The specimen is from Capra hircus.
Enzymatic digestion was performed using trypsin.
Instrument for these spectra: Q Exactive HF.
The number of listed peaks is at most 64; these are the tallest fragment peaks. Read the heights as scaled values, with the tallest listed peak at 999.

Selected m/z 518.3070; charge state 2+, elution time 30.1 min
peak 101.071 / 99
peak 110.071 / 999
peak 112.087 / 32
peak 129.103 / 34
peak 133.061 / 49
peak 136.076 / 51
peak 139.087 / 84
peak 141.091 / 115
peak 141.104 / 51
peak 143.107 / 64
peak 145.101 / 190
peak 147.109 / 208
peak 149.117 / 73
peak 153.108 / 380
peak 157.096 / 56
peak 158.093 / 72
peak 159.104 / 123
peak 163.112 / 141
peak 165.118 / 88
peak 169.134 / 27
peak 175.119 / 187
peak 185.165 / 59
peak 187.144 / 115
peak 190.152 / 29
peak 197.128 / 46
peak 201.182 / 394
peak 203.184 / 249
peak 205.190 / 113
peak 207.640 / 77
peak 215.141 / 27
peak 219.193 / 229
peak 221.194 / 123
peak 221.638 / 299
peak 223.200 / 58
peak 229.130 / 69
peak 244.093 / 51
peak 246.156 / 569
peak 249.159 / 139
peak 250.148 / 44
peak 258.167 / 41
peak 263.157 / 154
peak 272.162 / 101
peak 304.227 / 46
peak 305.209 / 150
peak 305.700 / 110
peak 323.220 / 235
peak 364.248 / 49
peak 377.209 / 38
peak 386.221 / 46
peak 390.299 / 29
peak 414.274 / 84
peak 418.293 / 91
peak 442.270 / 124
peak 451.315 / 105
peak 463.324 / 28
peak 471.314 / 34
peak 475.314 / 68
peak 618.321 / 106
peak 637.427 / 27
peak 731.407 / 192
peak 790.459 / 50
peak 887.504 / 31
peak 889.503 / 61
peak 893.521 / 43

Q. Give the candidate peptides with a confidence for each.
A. {"(itraq8)-IGLSDAR": "85%", "none of these": "15%"}

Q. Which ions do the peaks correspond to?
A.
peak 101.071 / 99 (none)
peak 110.071 / 999 (none)
peak 112.087 / 32 (imm. R-NH3)
peak 129.103 / 34 (none)
peak 133.061 / 49 (none)
peak 136.076 / 51 (none)
peak 139.087 / 84 (none)
peak 141.091 / 115 (none)
peak 141.104 / 51 (none)
peak 143.107 / 64 (none)
peak 145.101 / 190 (none)
peak 147.109 / 208 (none)
peak 149.117 / 73 (none)
peak 153.108 / 380 (none)
peak 157.096 / 56 (none)
peak 158.093 / 72 (y1-NH3)
peak 159.104 / 123 (none)
peak 163.112 / 141 (none)
peak 165.118 / 88 (none)
peak 169.134 / 27 (none)
peak 175.119 / 187 (y1)
peak 185.165 / 59 (none)
peak 187.144 / 115 (none)
peak 190.152 / 29 (none)
peak 197.128 / 46 (none)
peak 201.182 / 394 (none)
peak 203.184 / 249 (none)
peak 205.190 / 113 (none)
peak 207.640 / 77 (none)
peak 215.141 / 27 (none)
peak 219.193 / 229 (none)
peak 221.194 / 123 (none)
peak 221.638 / 299 (none)
peak 223.200 / 58 (none)
peak 229.130 / 69 (y2-NH3)
peak 244.093 / 51 (none)
peak 246.156 / 569 (y2)
peak 249.159 / 139 (none)
peak 250.148 / 44 (none)
peak 258.167 / 41 (none)
peak 263.157 / 154 (none)
peak 272.162 / 101 (none)
peak 304.227 / 46 (none)
peak 305.209 / 150 (none)
peak 305.700 / 110 (none)
peak 323.220 / 235 (none)
peak 364.248 / 49 (none)
peak 377.209 / 38 (none)
peak 386.221 / 46 (none)
peak 390.299 / 29 (a1)
peak 414.274 / 84 (none)
peak 418.293 / 91 (b1)
peak 442.270 / 124 (none)
peak 451.315 / 105 (none)
peak 463.324 / 28 (none)
peak 471.314 / 34 (none)
peak 475.314 / 68 (b2)
peak 618.321 / 106 (y6)
peak 637.427 / 27 (none)
peak 731.407 / 192 (none)
peak 790.459 / 50 (b5)
peak 887.504 / 31 (none)
peak 889.503 / 61 (none)
peak 893.521 / 43 (none)